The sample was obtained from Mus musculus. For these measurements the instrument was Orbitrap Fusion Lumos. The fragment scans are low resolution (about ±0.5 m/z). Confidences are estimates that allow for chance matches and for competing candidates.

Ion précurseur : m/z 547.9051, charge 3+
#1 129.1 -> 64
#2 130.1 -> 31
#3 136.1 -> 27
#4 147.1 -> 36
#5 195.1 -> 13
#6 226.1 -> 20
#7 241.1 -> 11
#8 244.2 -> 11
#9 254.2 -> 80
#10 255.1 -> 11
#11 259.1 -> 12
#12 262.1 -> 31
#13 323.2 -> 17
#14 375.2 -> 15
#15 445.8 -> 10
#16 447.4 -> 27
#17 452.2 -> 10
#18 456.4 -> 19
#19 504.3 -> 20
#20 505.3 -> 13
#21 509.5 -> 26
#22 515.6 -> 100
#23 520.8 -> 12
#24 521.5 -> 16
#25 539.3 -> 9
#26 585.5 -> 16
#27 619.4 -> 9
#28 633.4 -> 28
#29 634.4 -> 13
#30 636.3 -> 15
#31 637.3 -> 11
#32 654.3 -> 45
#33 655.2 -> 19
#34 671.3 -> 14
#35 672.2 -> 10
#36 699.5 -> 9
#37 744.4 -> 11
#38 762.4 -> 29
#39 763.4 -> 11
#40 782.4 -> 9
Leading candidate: RPS[Phospho]ESDKEEELDK
Chance of being right: 85%
Next best: RPSES[Phospho]DKEEELDK (15%)
Formula: C63H105N18O31P; Calculated monoisotopic mass: 1640.6931 Da; Precursor mass error: +0.2 ppm; Bonds covered: 8 of 12; Measured neutral mass: 1640.693 Da
Fragment ions (best match): 129.1: a_1 or y_1-H2O | 147.1: y_1 | 226.1: a_2 | 244.2: y_2-H2O | 254.2: b_2 | 262.1: y_2 | 323.2: b_3-H3PO4 | 375.2: y_3 | 445.8: y_7++ | 452.2: b_4-H3PO4 | 456.4: b_8-H3PO4++ | 504.3: y_4 | 515.6: parent-H3PO4+++ | 520.8: b_9-H3PO4++ | 539.3: b_5-H3PO4 | 585.5: b_10-H3PO4++ | 633.4: y_5 | 654.3: b_6-H3PO4 | 655.2: b_6-H3PO4 13C | 699.5: b_12-H3PO4++ | 744.4: y_6-H2O | 762.4: y_6 | 763.4: y_6 13C | 782.4: b_7-H3PO4